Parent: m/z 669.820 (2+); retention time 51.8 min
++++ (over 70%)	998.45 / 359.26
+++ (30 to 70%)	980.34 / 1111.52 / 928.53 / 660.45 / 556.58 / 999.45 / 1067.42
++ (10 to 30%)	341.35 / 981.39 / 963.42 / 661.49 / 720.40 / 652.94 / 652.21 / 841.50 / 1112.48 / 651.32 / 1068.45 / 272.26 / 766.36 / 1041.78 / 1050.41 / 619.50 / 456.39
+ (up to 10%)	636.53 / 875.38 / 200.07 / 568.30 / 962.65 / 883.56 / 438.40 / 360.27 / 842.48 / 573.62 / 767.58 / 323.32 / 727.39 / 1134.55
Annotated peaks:
272.26  y2
359.26  y3
720.40  y6
883.56  y7
998.45  y8
1111.52  y9
556.58  y9++
341.35  b3
456.39  b4
766.36  b6
980.34  b8
1067.42  b9
323.32  b3-H2O
438.40  b4-H2O
963.42  b8-NH3
1050.41  b9-NH3
200.07  a2
660.45  precursor-H2O++
360.27  y3 isotope
999.45  y8 isotope
1068.45  b9 isotope
1112.48  y9 isotope
Peptide matches:
* NLIDYM(ox)DVSPR (99%)
Modifications: oxidation on M6
Bond coverage: 7 of 10
Protein's organism: Butyrivibrio fibrisolvens
Residues the ladder does not order: N1-L2, D7-V8, P10-R11

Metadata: Seven gut bacterial species were grown in YCFA medium with wheat straw fiber or fructose as single cultures, pairwise cultures and four-member consortia to test how community partners reshape each species' proteome. Cell pellets and culture supernatants were profiled by GeLC-MS/MS or fractionated shotgun proteomics. Proteolysis: trypsin. Fragmentation | CID. The fragment scans are low resolution (about ±0.5 m/z).